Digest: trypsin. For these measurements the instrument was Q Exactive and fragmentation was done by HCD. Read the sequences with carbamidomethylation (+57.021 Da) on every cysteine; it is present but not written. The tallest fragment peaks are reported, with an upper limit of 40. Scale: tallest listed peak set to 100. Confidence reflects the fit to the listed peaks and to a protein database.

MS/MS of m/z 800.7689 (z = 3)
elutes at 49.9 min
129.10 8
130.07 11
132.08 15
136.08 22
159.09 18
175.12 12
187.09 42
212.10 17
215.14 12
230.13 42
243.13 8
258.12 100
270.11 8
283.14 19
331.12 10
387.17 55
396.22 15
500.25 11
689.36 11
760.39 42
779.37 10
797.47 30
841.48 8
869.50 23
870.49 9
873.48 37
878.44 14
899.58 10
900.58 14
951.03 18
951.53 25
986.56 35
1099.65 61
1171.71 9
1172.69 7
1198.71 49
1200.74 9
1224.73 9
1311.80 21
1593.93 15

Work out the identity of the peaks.
ion	m/z
y1 +R	175.12
y5	689.36
y6 +A	760.39
y7 +I	873.48
y8 +L	986.56
y9 +L	1099.65
y10 +V	1198.71
y11 +L	1311.80
y14 +PNA	1593.93
y14^2	797.47
y16^2 +GS	869.50
y17^2 +Y	951.03
b2 +AW	258.12
b3 +E	387.17
b4 +L	500.25
a2	230.13
int(PN)	212.10
int(EL-CO)	215.14
int(EL)	243.13
int(PNA)	283.14
int(PNAL)	396.22
immonium Y	136.08
immonium W	159.09
y17^2+i	951.53

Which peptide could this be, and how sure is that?
AWELYGSPNALVLLIAQEKER
Estimated confidence: very strong, 99%
Next best: -

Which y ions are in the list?
y1, y5, y6, y7, y8, y9, y10, y11, y14, y16 and y17.

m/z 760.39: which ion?
m/z 760.39 represents y6, namely the last 6 residues (AQEKER), charge 1+.